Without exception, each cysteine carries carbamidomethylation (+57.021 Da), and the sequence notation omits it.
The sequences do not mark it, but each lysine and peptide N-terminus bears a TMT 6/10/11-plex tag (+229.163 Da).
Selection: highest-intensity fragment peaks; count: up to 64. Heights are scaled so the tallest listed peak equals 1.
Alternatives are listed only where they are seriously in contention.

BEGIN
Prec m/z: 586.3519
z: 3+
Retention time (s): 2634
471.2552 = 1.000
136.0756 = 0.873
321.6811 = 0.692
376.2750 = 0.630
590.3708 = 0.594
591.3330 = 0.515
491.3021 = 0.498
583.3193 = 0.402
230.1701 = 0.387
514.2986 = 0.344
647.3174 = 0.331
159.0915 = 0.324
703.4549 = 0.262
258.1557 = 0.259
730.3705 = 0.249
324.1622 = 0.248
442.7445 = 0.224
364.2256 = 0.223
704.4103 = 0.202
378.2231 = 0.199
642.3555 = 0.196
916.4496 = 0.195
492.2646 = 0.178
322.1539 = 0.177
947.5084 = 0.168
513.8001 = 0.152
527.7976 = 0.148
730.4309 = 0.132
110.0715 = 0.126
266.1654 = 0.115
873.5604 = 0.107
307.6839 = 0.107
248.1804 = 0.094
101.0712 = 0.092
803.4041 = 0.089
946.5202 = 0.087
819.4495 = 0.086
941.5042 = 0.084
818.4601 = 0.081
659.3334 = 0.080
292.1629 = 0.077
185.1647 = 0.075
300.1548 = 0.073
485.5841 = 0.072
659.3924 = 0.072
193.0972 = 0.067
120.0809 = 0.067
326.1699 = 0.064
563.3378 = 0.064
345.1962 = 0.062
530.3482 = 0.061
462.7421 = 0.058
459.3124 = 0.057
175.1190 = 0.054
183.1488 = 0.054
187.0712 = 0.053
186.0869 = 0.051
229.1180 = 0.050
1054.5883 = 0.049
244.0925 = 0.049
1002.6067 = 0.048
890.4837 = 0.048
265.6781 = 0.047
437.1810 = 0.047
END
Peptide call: FHQIEGLLVDK
Probability: 99%
Mods: only the fixed ones
Precursor mass error: +2.8 ppm
Backbone bonds with an ion: 9 of 10
Observed mass: 1756.034 Da
Residues the ladder does not order: F1-H2
Assignments:
ion	m/z
y1 +K	376.2750
y2 +D	491.3021
y3 +V	590.3708
y4 +L	703.4549
y6 +GL	873.5604
y7 +E	1002.6067
b2 +FH	514.2986
b3 +Q	642.3555
b3++	321.6811
b4++ +I	378.2231
b5++ +E	442.7445
b6 +G	941.5042
b6++	471.2552
b7 +L	1054.5883
b7++	527.7976
b6-NH3++	462.7421
int EG	187.0712
int IEG	300.1548
immonium Q	101.0712
immonium H	110.0715
immonium F	120.0809
tag ion	230.1701

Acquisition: The analysed material came from Oceanidesulfovibrio marinus. Experimental condition: run type: fraction series; strain: CS1; material: cells. The proteins had been digested by trypsin. Data were collected with HCD fragmentation on Q Exactive Plus.